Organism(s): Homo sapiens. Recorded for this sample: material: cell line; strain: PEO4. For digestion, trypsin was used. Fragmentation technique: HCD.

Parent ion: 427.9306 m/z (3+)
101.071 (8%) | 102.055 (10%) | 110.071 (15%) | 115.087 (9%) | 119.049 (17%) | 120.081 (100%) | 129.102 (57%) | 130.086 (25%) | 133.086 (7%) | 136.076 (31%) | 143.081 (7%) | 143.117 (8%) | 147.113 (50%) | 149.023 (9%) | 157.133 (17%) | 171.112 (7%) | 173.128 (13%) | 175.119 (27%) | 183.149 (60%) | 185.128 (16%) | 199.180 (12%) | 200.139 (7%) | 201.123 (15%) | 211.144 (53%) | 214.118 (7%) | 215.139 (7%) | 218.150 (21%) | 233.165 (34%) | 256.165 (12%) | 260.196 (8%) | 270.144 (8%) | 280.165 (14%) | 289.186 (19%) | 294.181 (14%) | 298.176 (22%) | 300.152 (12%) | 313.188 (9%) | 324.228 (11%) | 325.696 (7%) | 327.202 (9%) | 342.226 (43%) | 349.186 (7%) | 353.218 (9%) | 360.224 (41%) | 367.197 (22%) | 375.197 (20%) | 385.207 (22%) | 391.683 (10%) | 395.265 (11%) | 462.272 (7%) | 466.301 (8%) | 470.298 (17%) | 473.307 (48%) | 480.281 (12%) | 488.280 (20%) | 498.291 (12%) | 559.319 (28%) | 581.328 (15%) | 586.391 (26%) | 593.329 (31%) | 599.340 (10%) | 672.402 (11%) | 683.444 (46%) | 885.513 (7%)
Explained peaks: internal AA-CO = 115.087 | y1-H2O = 129.102 | y1-NH3 = 130.086 | internal AA = 143.081 | y1 = 147.113 | internal IA-CO = 157.133 | a2 = 183.149 | internal IA = 185.128 | y2-H2O = 200.139 | y2-NH3 = 201.123 | b2 = 211.144 | internal AAA = 214.118 | internal LT = 215.139 | y2 = 218.150 | internal IAA = 256.165 | b3-H2O = 280.165 | y3 = 289.186 | b3 = 298.176 | internal PLI = 324.228 | internal IAAA = 327.202 | y7 2+ = 342.226 | y4 = 360.224 | b4-H2O = 367.197 | b4 = 385.207 | internal PLIA = 395.265 | internal PLIAA = 466.301 | a5 = 470.298 | y5 = 473.307 | b5-H2O = 480.281 | b5 = 498.291 | b6-H2O = 581.328 | y6 = 586.391 | b6 = 599.340 | y7 = 683.444
Proposed peptide: PLSSLTPLIAAAK - 99%
Modifications: none
Chemical formula: C59H104N14O17
Monoisotopic mass: 1280.7704 Da
Error: -0.3 ppm
Precursor neutral mass: 1280.770 Da
Order taken from the database: P1-L2